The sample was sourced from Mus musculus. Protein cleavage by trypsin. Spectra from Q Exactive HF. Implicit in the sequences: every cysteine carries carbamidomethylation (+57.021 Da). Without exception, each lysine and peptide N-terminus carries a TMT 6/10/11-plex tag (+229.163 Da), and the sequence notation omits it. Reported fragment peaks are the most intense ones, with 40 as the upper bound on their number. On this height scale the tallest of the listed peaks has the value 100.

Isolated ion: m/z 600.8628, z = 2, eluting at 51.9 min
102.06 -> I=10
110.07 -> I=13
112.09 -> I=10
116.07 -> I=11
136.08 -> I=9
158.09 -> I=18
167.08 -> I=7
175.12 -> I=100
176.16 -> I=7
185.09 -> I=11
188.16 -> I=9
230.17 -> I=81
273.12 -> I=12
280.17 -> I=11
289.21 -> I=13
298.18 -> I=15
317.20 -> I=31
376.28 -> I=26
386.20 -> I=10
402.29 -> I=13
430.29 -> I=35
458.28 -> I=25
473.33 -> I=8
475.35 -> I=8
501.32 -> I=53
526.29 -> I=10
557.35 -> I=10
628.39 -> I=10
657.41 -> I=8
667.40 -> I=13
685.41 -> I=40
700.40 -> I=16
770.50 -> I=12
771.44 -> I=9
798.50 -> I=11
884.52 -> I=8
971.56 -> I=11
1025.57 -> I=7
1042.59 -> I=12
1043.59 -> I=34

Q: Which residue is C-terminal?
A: Arginine (R)

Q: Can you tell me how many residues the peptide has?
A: 9 residues long.

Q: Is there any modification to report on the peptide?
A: No, nothing to report.

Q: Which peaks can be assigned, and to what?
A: y1 at 175.12 | y6 at 700.40 | y7 at 771.44 | y8 at 884.52 | b1 at 317.20 | b2 at 430.29 | b3 at 501.32 | b5 at 685.41 | b6 at 798.50 | y1-NH3 at 158.09 | y2-NH3 at 273.12 | y3-NH3 at 386.20 | b5-H2O at 667.40 | a1 at 289.21 | a2 at 402.29 | a3 at 473.33 | a5 at 657.41 | a6 at 770.50 | internal PS-H2O at 167.08 | internal PS at 185.09 | internal PSI-H2O at 280.17 | internal PSI at 298.18 | internal PSILD at 526.29 | imm. R-NH3 at 112.09 | tag ion at 230.17

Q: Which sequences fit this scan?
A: SLAPSILDR
Match confidence: almost certain

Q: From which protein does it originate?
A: Protein kish-A (Tmem167a, Q9CR64), residues 26 to 34.

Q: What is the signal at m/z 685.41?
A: The peak at m/z 685.41 belongs to b5, i.e. the first 5 residues (SLAPS), charge 1+.

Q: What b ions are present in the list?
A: b1, b2, b3, b5 and b6.